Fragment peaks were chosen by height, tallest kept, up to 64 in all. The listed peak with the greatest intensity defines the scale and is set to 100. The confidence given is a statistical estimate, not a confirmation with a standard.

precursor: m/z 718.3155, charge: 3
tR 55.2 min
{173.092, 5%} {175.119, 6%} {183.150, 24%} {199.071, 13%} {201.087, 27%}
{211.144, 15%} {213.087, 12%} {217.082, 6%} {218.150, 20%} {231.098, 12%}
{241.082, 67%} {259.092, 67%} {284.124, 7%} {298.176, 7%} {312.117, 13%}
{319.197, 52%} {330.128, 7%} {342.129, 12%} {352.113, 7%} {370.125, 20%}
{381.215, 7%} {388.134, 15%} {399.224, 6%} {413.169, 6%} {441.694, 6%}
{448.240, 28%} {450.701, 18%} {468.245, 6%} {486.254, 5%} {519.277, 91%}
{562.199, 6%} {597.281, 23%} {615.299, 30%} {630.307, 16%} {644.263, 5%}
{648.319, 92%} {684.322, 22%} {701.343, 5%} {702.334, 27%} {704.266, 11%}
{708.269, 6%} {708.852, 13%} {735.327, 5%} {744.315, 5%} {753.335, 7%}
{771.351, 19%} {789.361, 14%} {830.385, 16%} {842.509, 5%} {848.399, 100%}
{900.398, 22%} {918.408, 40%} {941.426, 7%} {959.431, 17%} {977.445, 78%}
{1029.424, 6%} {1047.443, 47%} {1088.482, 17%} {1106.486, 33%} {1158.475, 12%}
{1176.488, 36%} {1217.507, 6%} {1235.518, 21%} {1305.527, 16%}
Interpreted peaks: 218.150 -> y2+, 319.197 -> y3+, 448.240 -> y4+, 519.277 -> y5+, 648.319 -> y6+, 848.399 -> y8+, 977.445 -> y9+, 1106.486 -> y10+, 1235.518 -> y11+, 211.144 -> b2+, 298.176 -> b3+, 399.224 -> b4+, 486.254 -> b5+, 615.299 -> b6+, 702.334 -> b7+, 789.361 -> b8+, 918.408 -> b9+, 1047.443 -> b10+, 1176.488 -> b11+, 1305.527 -> b12+, 630.307 -> y6-H2O+, 701.343 -> y7-H2O+, 830.385 -> y8-H2O+, 959.431 -> y9-H2O+, 1088.482 -> y10-H2O+, 1217.507 -> y11-H2O+, 381.215 -> b4-H2O+, 468.245 -> b5-H2O+, 597.281 -> b6-H2O+, 684.322 -> b7-H2O+, 771.351 -> b8-H2O+, 900.398 -> b9-H2O+, 1158.475 -> b11-H2O+, 183.150 -> a2+, 173.092 -> int TA, 199.071 -> int SE-H2O, 201.087 -> int EA, 213.087 -> int ET-H2O, 217.082 -> int SE, 231.098 -> int ET, 241.082 -> int EE-H2O, 259.092 -> int EE, 312.117 -> int EEA-H2O, 330.128 -> int EEA, 370.125 -> int EEE-H2O, 388.134 -> int EEE
Best hit: PISTSESSEEEEEAEAETAK
Certainty: 99%
Calculated monoisotopic mass: 2151.9179 Da; Precursor mass error: +3.1 ppm; Share of listed intensity explained: 90%; Source protein: Treacle protein (TCOF1, Q13428); Protein positions: 81-100; Taxon: Homo sapiens; Neutral mass: 2151.925 Da; Order taken from the database: P1-I2, E13-A14, A19-K20

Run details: The sample was sourced from Homo sapiens. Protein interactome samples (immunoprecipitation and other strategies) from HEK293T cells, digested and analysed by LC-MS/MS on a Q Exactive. Sample conditions: strain: HEK293T; material: cells. The fragmentation method was HCD.